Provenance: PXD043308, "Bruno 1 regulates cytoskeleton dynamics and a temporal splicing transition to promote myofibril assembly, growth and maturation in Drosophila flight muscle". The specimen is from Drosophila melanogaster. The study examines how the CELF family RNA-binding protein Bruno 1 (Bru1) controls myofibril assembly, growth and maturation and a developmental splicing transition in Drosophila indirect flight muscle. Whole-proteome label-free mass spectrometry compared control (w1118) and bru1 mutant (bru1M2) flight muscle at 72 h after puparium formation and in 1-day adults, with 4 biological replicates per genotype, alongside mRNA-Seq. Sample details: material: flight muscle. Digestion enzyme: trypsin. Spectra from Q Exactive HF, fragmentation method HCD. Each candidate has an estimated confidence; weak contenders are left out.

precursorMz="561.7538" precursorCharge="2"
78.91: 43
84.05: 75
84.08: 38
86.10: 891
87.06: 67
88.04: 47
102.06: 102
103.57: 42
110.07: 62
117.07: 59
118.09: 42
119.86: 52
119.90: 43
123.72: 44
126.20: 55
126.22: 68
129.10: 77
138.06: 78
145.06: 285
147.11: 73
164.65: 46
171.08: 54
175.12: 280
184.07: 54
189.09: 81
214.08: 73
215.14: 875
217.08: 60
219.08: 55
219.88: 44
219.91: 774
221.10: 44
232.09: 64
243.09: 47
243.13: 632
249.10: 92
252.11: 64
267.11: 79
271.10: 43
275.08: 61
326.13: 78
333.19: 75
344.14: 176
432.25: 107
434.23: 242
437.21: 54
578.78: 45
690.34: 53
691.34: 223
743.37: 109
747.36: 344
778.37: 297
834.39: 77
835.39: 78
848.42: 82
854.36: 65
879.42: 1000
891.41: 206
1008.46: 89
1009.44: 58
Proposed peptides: {"SGSGSGEEGLSR": "very strong, 99%"}
Modified residues: none
Formula: C42H71N15O21
Intensity explained: 30%
Bond coverage: 7 of 11
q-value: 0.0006
Residues whose order the peaks leave open: S1-G2, G9-S11
Peak labels: y1 = 175.12, y4 = 432.25, y6 = 690.34, y7 = 747.36, y8 = 834.39, y9 = 891.41, b2 = 145.06, b3 = 232.09, y9-H2O++ = 437.21, b3-H2O = 214.08, b4-H2O = 271.10, a2 = 117.07, immonium E-H2O = 84.05, immonium L/I = 86.10, immonium E = 102.06, y8 iso1 = 835.39